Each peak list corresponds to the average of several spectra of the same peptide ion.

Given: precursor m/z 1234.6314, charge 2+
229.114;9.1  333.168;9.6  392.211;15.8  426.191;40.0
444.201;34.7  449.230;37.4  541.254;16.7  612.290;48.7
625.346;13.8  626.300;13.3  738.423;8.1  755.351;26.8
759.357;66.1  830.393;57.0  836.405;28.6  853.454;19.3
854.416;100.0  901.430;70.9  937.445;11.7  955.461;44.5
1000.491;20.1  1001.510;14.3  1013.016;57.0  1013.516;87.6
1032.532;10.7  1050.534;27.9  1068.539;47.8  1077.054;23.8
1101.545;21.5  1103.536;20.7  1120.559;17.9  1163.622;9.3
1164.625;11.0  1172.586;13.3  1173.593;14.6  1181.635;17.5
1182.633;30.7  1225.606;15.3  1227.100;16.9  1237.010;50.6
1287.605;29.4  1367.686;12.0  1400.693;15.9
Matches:
1. DLSQPVDVTLLDATVAAFYGTGSK - 99%
Formula: C110H174N26O38
Share of listed intensity explained: 86%
Order not shown by the fragments: D1-L2, V6-D7, T21-K24
Peak annotations: b2+ = 229.114, y4+ = 392.211, b4-H2O+ = 426.191, b4+ = 444.201, y5+ = 449.230, b5+ = 541.254, y6+ = 612.290, int. PVDVTL = 625.346, b7+ = 755.351, y7+ = 759.357, y8+ = 830.393, b8-H2O+ = 836.405, b8+ = 854.416, y9+ = 901.430, b9-H2O+ = 937.445, b9+ = 955.461, y10+ = 1000.491, y10+ M+1 = 1001.510, y20++ = 1013.016, y20++ M+1 = 1013.516, b10-H2O+ = 1050.534, b10+ = 1068.539, y21++ = 1077.054, y11+ = 1101.545, y22++ = 1120.559, b11-H2O+ = 1163.622, b11-H2O+ M+1 = 1164.625, y12+ = 1172.586, y12+ M+1 = 1173.593, b11+ = 1181.635, prec-H2O++ = 1225.606, y13+ = 1287.605, b13+ = 1367.686, y14+ = 1400.693

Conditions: Biological source: Zea mays. Fragmentation type: CID.